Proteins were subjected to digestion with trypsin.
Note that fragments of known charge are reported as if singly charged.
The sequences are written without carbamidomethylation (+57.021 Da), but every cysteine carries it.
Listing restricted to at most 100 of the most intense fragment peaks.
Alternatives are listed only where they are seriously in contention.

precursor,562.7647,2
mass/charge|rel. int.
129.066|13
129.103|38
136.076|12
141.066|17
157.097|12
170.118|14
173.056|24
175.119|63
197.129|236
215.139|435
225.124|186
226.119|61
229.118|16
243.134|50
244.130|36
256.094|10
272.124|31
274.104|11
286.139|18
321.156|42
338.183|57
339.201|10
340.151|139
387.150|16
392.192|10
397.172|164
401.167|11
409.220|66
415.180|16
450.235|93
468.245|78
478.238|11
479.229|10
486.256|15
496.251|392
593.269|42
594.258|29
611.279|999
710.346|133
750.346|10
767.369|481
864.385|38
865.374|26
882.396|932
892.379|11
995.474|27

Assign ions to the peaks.
611.28 [y5]; 882.40 [y8]; 767.37 [y7]; 215.14 [a2]; 496.25 [y4]; 225.12 [b2-H2O]; 397.17 [b4-H2O]; 340.15 [b3-H2O]; 710.35 [y6]; 409.22 [y3]; 175.12 [y1]; 338.18 [y2]; 243.13 [b2]; 321.16 [y2-NH3]; 593.27 [y5-H2O]; 129.10 [int. GV-CO]; 864.39 [y8-H2O]; 272.12 [int. DGV]; 594.26 [y5-NH3]; 995.47 [y9]; 865.37 [y8-NH3]; 173.06 [int. DG]; 286.14 [int. LDG]; 387.15 [int. DGVD]; 415.18 [b4]; 229.12 [int. LD]; 157.10 [int. GV]; 136.08 [immonium Y]; 274.10 [int. DSA]; 478.24 [y4-H2O]; 479.23 [y4-NH3]; 256.09 [int. DSA-H2O]; 750.35 [y7-NH3]; 392.19 [y3-NH3]

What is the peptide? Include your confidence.
ELDGVDSAYR [99%]